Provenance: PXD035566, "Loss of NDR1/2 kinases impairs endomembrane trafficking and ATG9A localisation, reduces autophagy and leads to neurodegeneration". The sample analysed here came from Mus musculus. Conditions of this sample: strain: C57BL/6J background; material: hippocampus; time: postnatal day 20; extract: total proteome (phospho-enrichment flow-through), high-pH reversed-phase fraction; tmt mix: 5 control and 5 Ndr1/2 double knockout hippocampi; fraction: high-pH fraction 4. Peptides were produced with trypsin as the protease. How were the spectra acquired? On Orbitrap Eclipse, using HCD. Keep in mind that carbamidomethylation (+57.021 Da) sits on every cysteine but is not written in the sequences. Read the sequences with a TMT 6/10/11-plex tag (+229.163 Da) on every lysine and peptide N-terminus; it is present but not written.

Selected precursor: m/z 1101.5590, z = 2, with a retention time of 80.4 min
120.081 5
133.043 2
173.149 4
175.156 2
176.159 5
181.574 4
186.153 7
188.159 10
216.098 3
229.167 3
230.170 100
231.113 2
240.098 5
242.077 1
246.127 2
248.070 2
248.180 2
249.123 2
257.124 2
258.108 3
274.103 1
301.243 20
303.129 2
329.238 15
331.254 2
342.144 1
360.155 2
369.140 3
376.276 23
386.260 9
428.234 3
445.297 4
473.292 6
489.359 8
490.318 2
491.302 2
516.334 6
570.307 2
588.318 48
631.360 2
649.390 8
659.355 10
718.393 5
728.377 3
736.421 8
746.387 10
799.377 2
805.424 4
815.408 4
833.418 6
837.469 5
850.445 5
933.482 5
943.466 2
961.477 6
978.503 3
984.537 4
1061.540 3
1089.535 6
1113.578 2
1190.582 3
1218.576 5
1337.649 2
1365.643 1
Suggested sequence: VGSDASSQQEFTSCLK
Estimated probability: 99%
Mods: only the fixed ones | Cleavages seen: 15 of 15 | From protein: Peroxisomal biogenesis factor 19 (Pex19, Q8VCI5) | Residues: 115-130 | Protein's organism: Mus musculus
Identified fragments: 120.081 [imm F], 133.043 [imm C(cam)], 216.098 [int. SQ], 230.170 [intact tag], 231.113 [int. FT-H2O], 240.098 [int. QE-H2O], 248.070 [int. SC], 249.123 [int. FT], 257.124 [int. QQ], 258.108 [int. QE], 274.103 [int. SDA], 301.243 [a1], 303.129 [int. SSQ], 329.238 [b1], 376.276 [y1], 386.260 [b2], 445.297 [a3], 473.292 [b3], 489.359 [y2], 570.307 [b4-H2O], 588.318 [b4], 631.360 [a5], 649.390 [y3], 659.355 [b5], 718.393 [a6], 728.377 [b6-H2O], 736.421 [y4], 746.387 [b6], 805.424 [a7], 815.408 [b7-H2O], 833.418 [b7], 837.469 [y5], 933.482 [a8], 943.466 [b8-H2O], 961.477 [b8], 984.537 [y6], 1061.540 [a9], 1089.535 [b9], 1113.578 [y7], 1190.582 [a10], 1218.576 [b10], 1337.649 [a11], 1365.643 [b11]